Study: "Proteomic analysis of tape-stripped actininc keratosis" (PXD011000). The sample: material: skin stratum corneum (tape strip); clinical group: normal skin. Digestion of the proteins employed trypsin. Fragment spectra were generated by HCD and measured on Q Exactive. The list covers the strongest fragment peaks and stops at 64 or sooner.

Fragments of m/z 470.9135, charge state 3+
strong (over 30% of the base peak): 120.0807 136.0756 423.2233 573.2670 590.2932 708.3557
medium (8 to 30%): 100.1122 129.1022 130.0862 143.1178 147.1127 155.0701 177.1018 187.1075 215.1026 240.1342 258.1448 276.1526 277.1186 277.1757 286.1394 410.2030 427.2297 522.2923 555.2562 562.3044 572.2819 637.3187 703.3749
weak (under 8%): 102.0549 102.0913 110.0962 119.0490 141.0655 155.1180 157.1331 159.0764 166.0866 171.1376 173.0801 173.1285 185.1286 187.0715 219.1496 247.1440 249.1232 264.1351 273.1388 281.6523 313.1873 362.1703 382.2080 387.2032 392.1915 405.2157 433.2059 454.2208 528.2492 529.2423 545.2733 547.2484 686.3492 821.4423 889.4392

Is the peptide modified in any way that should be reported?
Yes, the peptide bears an acetaldehyde adduct on the N-terminus.

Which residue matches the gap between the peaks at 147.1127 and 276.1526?
The separation is 129.0399, consistent with glutamate (E) at residue mass 129.0426.

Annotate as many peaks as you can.
147.1127	y1
276.1526	y2
423.2233	y3
522.2923	y4
637.3187	y5
708.3557	y6
821.4423	y7
155.1180	b1
313.1873	b3
427.2297	b4
590.2932	b5
703.3749	b6
889.4392	b8
129.1022	y1-H2O
130.0862	y1-NH3
258.1448	y2-H2O
405.2157	y3-H2O
410.2030	b4-NH3
572.2819	b5-H2O
573.2670	b5-NH3
686.3492	b6-NH3
141.0655	int(GT-H2O)
157.1331	int(LA-CO)
159.0764	int(GT)
185.1286	int(LA)
187.0715	int(AD)
187.1075	int(DV-CO)
215.1026	int(DV)
219.1496	int(VF-CO)
247.1440	int(VF)
249.1232	int(FE-CO)
277.1186	int(FE)
286.1394	int(ADV)
362.1703	int(DVF)
433.2059	int(ADVF)
102.0549	Imm-E
120.0807	Imm-F
136.0756	Imm-Y

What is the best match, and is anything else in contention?
(+26.02)-KGTNYLADVFEK (0.90)

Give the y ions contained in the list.
y1, y2, y3, y4, y5, y6 and y7.

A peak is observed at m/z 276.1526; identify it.
m/z 276.1526, ion y2, the last 2 residues (EK), charge 1+.

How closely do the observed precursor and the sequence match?
Calculated m/z 470.9136 implies an error of -0.3 ppm.

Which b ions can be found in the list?
b1, b3, b4, b5, b6 and b8.